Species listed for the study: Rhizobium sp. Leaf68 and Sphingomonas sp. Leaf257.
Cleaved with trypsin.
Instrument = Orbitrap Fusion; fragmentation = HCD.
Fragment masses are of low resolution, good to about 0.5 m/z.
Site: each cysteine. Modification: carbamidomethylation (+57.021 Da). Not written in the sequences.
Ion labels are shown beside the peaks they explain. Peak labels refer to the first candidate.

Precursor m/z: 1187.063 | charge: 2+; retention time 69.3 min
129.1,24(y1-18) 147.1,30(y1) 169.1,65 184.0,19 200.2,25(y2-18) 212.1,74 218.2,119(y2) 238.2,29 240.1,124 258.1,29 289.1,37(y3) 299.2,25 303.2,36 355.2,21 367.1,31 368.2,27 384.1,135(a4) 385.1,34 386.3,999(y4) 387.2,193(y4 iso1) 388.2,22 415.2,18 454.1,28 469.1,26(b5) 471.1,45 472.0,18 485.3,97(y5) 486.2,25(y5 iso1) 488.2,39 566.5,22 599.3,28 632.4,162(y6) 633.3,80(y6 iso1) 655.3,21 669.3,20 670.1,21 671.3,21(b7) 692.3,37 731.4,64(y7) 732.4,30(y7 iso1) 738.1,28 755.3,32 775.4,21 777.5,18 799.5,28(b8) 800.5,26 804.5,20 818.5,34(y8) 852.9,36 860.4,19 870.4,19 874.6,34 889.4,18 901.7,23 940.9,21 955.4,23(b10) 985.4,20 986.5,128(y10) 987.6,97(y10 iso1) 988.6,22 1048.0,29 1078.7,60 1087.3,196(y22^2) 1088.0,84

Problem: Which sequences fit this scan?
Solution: LSPNGDSQGVDDSDPASVFVPAAK (secure, 99%)

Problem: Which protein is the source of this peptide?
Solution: Alkene reductase (HKX05_10970, A0A7Y7QV43, Sphingomonas sanguinis), residues 225 to 248; it is shared, with other genes numbering 4.

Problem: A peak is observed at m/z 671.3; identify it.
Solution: mz=671.3; ion=b7; description=the first 7 residues (LSPNGDS), charge 1+

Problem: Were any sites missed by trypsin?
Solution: None.

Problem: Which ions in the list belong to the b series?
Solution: b5, b7, b8 and b10.